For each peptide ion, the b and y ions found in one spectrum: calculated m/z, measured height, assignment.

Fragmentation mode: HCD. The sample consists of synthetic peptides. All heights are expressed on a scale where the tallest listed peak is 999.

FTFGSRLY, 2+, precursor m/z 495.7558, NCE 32
182.081[30] y1
249.123[140] b2
295.165[20] y2
371.698[30] y6++
538.298[70] y4
595.320[529] y5
696.346[10] b6
742.388[999] y6
843.436[250] y7

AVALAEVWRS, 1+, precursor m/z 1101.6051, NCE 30
171.113[40] b2
242.150[360] b3
262.151[70] y2
355.234[380] b4
426.271[370] b5
448.230[190] y3
547.299[739] y4
555.314[999] b6
654.382[440] b7
676.341[70] y5
747.378[60] y6
840.461[140] b8
860.462[70] y7
996.562[749] b9

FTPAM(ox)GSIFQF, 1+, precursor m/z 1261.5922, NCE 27
294.145[50] y2
417.213[100] b4
441.213[50] y3
564.249[60] b5
621.270[60] b6
641.329[180] y5
698.351[50] y6
708.302[140] b7
821.386[290] b8
845.386[90] y7
916.423[20] y8
968.455[190] b9
1013.476[999] y9
1096.513[170] b10

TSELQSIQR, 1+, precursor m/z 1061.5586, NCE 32
175.119[899] y1
303.178[220] y2
318.130[410] b3
416.262[130] y3
431.214[270] b4
503.294[200] y4
559.272[240] b5
631.352[140] y5
646.304[340] b6
744.436[999] y6

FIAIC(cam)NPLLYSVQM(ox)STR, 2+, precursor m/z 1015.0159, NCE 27
175.119[20] y1
261.160[240] b2
332.197[559] b3
363.199[70] y3
445.281[120] b4
510.234[60] y4
605.312[50] b5
638.293[170] y5
655.842[90] y11++
719.354[110] b6
737.361[100] y6
792.879[20] y13++
816.407[30] b7
824.393[539] y7
849.421[50] y14++
884.940[80] y15++
929.491[110] b8
987.456[769] y8
1042.575[90] b9
1100.541[300] y9
1205.639[90] b10
1213.625[100] y10
1310.677[999] y11
1424.720[360] y12
1584.751[420] y13
1697.835[80] y14
1768.872[70] y15

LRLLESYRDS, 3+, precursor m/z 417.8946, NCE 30
106.050[40] y1
270.192[380] b2
270.624[30] y4++
313.205[30] b5++
314.140[60] y5++
377.178[250] y3
383.277[559] b3
496.361[609] b4
540.241[450] y4
569.796[60] y9++
573.817[30] b9++
625.403[230] b5
627.273[999] y5
712.435[40] b6
756.316[230] y6

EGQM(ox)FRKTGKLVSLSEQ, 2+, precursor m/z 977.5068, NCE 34
147.076[999] y1
276.119[174] y2
315.130[209] b3
363.151[372] y3
476.235[174] y4
563.267[186] y5
590.301[174] b10++
646.843[221] b11++
696.377[221] b12++
739.893[209] b13++
746.928[186] y13++
796.435[244] b14++
839.951[105] b15++
904.472[163] b16++
960.536[197] y9
1179.594[105] b10
1292.678[163] b11
1345.780[93] y12
1391.746[174] b12

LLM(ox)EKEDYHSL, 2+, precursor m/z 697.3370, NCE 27
110.071[450] imm. H
219.134[200] y2
227.175[450] b2
356.193[300] y3
374.211[290] b3
519.256[310] y4
584.253[879] y9++
588.274[719] b9++
631.790[999] b10++
640.795[609] y10++
763.326[230] y6
875.418[450] b7
891.421[230] y7
1020.463[410] y8
1038.481[330] b8
1167.499[330] y9

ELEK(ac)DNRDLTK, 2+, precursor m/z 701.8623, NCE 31
147.113[939] y1
243.134[390] b2
248.160[999] y2
361.245[519] y3
372.177[120] b3
373.711[20] y6++
386.180[70] b6++
431.225[10] y7++
476.271[110] y4
516.278[509] y8++
521.744[110] b8++
542.282[50] b4
578.286[20] b9++
580.799[849] y9++
628.810[90] b10++
632.373[100] y5
637.341[709] y10++
657.309[60] b5
746.416[749] y6
861.442[729] y7
927.453[130] b7
1031.548[629] y8
1042.480[959] b8
1155.564[609] b9
1160.591[769] y9
1256.612[539] b10

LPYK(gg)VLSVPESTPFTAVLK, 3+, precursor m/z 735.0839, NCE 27
147.113[30] y1
211.144[20] b2
260.197[40] y2
359.265[10] y3
374.207[10] b3
388.239[120] y7++
430.302[10] y4
438.763[20] y8++
458.269[30] b7++
507.803[30] b8++
531.350[20] y5
556.329[10] b9++
595.327[999] y11++
616.345[20] b4
644.861[30] y12++
664.366[10] b11++
678.419[30] y6
715.414[80] b5
775.471[440] y7
828.498[70] b6
876.519[80] y8
915.530[110] b7
963.551[250] y9
1014.598[509] b8
1092.594[90] y10
1189.646[340] y11
1428.773[10] b12

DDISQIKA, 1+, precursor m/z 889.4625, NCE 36
218.150[649] y2
231.061[579] b2
331.234[130] y3
344.145[999] b3
431.177[629] b4
546.325[80] y5
559.236[140] b5

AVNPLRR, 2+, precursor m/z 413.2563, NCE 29
171.113[529] b2
175.119[969] y1
271.182[649] y4++
285.156[130] b3
328.204[999] y5++
377.738[400] y6++
541.357[619] y4
651.394[160] b6
655.400[240] y5

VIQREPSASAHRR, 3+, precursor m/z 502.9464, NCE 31
175.119[646] y1
213.160[151] b2
234.643[91] y3++
249.163[30] b4++
270.162[61] y4++
313.678[121] y5++
331.220[50] y2
349.196[50] y6++
405.727[50] b7++
441.239[999] y8++
468.279[71] y3
505.760[161] y9++
588.810[30] b11++
626.348[394] y5
647.840[151] y11++
666.860[464] b12++
704.382[131] y12++
810.447[50] b7
881.470[50] y8
1039.553[50] b10

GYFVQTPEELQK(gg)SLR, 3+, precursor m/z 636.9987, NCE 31
175.119[150] y1
221.092[380] b2
288.203[60] y2
368.160[549] b3
373.219[20] y5++
429.761[40] y6++
467.229[60] b4
494.283[20] y7++
558.804[20] y8++
607.330[999] y9++
617.373[270] y4
657.854[519] y10++
696.335[30] b6
721.884[50] y11++
745.432[280] y5
771.418[80] y12++
844.952[40] y13++
858.516[170] y6
987.558[170] y7
1116.601[90] y8
1213.654[509] y9
1314.701[100] y10